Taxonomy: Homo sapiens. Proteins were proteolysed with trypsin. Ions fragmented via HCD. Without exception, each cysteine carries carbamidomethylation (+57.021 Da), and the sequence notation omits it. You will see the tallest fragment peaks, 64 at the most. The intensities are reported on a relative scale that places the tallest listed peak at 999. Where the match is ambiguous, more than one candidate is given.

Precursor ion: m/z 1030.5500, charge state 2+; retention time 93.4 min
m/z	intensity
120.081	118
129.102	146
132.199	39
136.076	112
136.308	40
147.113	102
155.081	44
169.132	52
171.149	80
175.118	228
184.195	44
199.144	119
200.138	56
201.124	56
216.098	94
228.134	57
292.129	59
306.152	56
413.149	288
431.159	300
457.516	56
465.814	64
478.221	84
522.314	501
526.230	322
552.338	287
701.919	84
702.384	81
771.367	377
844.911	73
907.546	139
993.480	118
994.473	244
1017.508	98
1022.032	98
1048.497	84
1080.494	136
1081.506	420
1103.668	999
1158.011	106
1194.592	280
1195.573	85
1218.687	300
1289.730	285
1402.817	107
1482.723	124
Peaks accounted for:
175.118 y1 +R
522.314 y4 +PHL
907.546 y8
1103.668 y10 +PV
552.338 y10^2
1218.687 y11 +D
1289.730 y12 +A
1402.817 y13 +L
701.919 y13^2
431.159 b4
771.367 b7 +LNL
413.149 b4-H2O
526.230 b5-H2O
1022.032 precursor-NH3^2
200.138 internal-LN-CO
201.124 internal-SL
228.134 internal-LN
Plausible peptides: {"(-17.03)-QSMTLNLADPVGSLKPHLR": 0.90}
Modified residues: cyclisation to pyroglutamate on the N-terminus
Formula: C90H150N26O27S
Theoretical neutral mass: 2059.0884 Da
Matched intensity: 59%
Source protein: Transcription factor Jun (JUN, P05412)
Species: Homo sapiens